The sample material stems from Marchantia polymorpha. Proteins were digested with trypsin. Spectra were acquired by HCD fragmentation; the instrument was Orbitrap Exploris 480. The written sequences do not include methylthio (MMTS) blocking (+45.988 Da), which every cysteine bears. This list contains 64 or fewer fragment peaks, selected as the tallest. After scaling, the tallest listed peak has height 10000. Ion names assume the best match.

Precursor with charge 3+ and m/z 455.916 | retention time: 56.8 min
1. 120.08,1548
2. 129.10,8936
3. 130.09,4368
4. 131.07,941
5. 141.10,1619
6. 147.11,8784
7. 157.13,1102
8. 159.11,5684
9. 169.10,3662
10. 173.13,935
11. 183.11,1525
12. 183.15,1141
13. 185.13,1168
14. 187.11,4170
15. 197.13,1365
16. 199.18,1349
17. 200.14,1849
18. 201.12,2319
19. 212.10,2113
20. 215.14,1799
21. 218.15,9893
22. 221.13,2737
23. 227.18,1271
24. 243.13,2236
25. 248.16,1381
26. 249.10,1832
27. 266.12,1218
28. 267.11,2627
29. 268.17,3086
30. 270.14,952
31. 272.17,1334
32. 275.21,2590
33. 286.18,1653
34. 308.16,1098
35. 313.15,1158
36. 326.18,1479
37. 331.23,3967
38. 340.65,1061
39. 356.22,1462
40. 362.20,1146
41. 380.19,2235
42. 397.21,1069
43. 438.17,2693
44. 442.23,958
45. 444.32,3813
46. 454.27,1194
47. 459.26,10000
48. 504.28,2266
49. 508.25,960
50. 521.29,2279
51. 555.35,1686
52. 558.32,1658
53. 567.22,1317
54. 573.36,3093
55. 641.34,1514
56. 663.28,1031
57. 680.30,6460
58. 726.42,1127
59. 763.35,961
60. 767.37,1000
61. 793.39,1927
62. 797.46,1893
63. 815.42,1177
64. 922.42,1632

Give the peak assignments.
147.11 = y1, 218.15 = y2, 331.23 = y3, 444.32 = y4, 573.36 = y5, 243.13 = b2, 380.19 = b3, 508.25 = b4, 680.30 = b6, 340.65 = b6++, 793.39 = b7, 922.42 = b8, 129.10 = y1-H2O, 130.09 = y1-NH3, 200.14 = y2-H2O, 201.12 = y2-NH3, 555.35 = y5-H2O, 663.28 = b6-NH3, 215.14 = a2, 356.22 = internal-LEL, 438.17 = internal-HQGD

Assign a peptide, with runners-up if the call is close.
LEHQGDLELIAK
Posterior probability: 0.99

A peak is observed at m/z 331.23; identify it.
That peak, m/z 331.23, is y3: the last 3 residues (IAK), charge 1+.

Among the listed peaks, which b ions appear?
b2, b3, b4, b6, b7 and b8.